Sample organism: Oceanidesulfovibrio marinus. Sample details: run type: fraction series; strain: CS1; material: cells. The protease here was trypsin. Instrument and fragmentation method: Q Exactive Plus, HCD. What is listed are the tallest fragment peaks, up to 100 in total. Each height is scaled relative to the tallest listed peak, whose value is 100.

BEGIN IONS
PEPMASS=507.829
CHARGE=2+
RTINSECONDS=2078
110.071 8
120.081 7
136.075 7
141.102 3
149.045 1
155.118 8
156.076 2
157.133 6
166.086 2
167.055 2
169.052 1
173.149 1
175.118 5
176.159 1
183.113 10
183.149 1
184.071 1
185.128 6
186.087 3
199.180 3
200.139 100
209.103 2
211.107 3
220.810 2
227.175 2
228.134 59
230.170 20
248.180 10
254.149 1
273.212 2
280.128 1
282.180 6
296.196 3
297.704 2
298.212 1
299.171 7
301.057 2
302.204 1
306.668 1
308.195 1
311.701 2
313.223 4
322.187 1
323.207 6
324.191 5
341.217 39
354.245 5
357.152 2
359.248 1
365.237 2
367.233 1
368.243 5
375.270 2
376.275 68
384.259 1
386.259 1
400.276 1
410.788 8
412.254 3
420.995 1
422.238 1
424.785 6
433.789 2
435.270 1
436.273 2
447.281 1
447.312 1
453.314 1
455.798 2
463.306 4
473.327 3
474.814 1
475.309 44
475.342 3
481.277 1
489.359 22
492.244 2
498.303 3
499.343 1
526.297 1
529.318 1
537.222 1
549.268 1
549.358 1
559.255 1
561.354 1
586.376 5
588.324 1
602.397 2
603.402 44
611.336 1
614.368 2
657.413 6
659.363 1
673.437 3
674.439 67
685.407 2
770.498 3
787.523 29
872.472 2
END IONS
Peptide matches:
#1 NLLANLK(+229.16) | probable
Monoisotopic mass: 1013.6436 Da
Explained intensity: 70%
Measured neutral mass: 1013.643 Da
Order not fixed by the main ion series: N1-L2
Fragment matches: internal LA-CO 157.133 | internal LA 185.128 | internal AN 186.087 | internal LL-CO 199.180 | a2+ 200.139 | b2-NH3+ 211.107 | internal LL 227.175 | b2+ 228.134 | cleaved tag 230.170 | internal LLA 298.212 | internal LAN 299.171 | a3+ 313.223 | b3-H2O+ 323.207 | b3-NH3+ 324.191 | b3+ 341.217 | y1-NH3+ 359.248 | y1+ 376.275 | a4+ 384.259 | b4+ 412.254 | y2+ 489.359 | a5+ 498.303 | b5+ 526.297 | y3-NH3+ 586.376 | y3+ 603.402 | y4-NH3+ 657.413 | y4+ 674.439 | y5-NH3+ 770.498 | y5+ 787.523